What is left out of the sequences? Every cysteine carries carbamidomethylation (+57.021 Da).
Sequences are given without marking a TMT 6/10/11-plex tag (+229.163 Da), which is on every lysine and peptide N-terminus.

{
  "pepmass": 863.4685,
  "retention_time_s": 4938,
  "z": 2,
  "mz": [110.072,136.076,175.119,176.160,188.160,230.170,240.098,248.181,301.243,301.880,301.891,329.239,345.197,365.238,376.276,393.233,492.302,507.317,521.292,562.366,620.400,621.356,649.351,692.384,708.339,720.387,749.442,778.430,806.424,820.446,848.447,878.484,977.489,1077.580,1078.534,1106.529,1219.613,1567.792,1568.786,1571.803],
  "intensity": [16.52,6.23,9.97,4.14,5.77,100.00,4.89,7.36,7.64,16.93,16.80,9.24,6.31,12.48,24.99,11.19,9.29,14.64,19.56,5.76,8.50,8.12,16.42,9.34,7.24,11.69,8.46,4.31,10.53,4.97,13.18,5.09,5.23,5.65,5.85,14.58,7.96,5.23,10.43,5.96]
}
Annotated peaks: 136.076 (imm. Y); 230.170 (intact tag); 365.238 (a1); 376.276 (y1); 393.233 (b1); 507.317 (y2); 521.292 (b2); 620.400 (y3); 621.356 (a3); 649.351 (b3); 720.387 (b4); 749.442 (y4); 820.446 (a5); 848.447 (b5); 878.484 (y5); 977.489 (b6); 1077.580 (y7); 1078.534 (a7); 1106.529 (b7); 1219.613 (b8)
Proposed sequence: YQQAQEEIMK, 99%
Calculated monoisotopic mass: 1724.9173 Da
Precursor error: +3.0 ppm
Backbone bonds with an ion: 9 of 9
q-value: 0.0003
Protein match: Ankycorbin (Rai14, Q9EP71)
Organism: Mus musculus
Neutral mass: 1724.922 Da

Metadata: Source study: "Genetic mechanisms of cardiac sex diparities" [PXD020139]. Sample species: Mus musculus. Experimental condition: material: heart; mixed conditions: sexes and strains or genotypes in one TMT set; fraction: 3. Proteolytic enzyme: trypsin. The fragmentation method was HCD, and the measurements were made on Q Exactive HF.